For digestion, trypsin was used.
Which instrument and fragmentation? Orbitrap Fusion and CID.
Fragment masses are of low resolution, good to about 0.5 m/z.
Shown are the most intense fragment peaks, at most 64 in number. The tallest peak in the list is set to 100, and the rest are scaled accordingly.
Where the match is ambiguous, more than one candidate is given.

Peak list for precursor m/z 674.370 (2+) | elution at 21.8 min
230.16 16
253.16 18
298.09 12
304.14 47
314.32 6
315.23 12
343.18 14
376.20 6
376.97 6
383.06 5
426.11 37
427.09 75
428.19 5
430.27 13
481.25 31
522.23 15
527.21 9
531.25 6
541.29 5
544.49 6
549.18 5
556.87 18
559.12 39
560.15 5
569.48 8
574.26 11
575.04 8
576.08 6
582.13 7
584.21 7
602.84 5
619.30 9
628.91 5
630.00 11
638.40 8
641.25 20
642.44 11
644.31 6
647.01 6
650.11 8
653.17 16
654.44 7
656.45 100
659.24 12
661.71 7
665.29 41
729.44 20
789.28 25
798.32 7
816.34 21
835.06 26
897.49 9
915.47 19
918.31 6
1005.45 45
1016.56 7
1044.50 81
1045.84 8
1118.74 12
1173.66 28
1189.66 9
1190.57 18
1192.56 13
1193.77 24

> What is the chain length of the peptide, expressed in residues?
Residues: 9.

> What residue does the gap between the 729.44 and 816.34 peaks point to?
For a gap of 86.90, the match is serine (S), with residue mass 87.03.

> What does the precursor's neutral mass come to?
1346.725 Da, which is the difference m/z − 1.00728 multiplied by 2.

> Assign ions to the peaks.
304.14 (y2) | 619.30 (y5) | 789.28 (y6) | 918.31 (y7) | 1005.45 (y8) | 343.18 (b1) | 430.27 (b2) | 559.12 (b3) | 729.44 (b4) | 816.34 (b5) | 915.47 (b6) | 1044.50 (b7) | 1173.66 (b8) | 541.29 (b3-H2O) | 798.32 (b5-H2O) | 897.49 (b6-H2O) | 315.23 (a1) | 531.25 (a3) | 1016.56 (a7) | 665.29 (precursor-H2O^2+) | 560.15 (b3 isotope)

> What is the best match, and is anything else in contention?
#1 (tmt)-LSEK(ac)SVEER, high

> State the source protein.
Lamina-associated polypeptide 2, isoform alpha (TMPO, P42166), residues 432 to 440.

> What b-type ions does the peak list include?
b1, b2, b3, b4, b5, b6, b7 and b8.

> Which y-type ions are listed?
y2, y5, y6, y7 and y8.